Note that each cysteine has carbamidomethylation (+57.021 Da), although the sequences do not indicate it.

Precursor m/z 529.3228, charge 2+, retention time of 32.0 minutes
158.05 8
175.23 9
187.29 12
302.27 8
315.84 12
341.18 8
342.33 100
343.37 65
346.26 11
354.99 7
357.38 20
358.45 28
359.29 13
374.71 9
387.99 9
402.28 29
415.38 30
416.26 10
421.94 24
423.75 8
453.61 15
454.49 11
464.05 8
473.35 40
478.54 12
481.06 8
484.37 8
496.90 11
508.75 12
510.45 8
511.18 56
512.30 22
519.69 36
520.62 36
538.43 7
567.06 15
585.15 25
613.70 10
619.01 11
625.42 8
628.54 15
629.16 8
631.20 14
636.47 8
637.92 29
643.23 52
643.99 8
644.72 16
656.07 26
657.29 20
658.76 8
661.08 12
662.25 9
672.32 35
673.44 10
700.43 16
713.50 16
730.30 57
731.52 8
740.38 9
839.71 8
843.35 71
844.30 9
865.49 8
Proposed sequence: ITISGIAGGIR, probability 99%
Modified residues: none | Monoisotopic mass: 1056.6291 Da | Precursor mass error: +1.8 ppm | Intensity explained: 27% | Bonds covered: 5 of 10 | Precursor neutral mass: 1056.631 Da | Order not shown by the fragments: I1-T2, G5-I6, G8-R11
Fragment annotation:
- y1-NH3+, 158.05
- y4+, 402.28
- y5+, 473.35
- parent-H2O++, 520.62
- b6+, 585.15
- y7+, 643.23
- y8+, 730.30
- y9+, 843.35
- y9+ M+1, 844.30
- b10-H2O+, 865.49

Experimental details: The origin of the sample is Akkermansia muciniphila ATCC BAA-835. The sample: strain: Muc T (ATCC BAA-835); material: cells; genotype: wild type; medium: basal medium with 0.5% purified mucin; time: 15 h. Digestion enzyme: trypsin. The instrument was LTQ Orbitrap, and the fragmentation method was CID. MS2 resolution: low (0.5 m/z tolerance).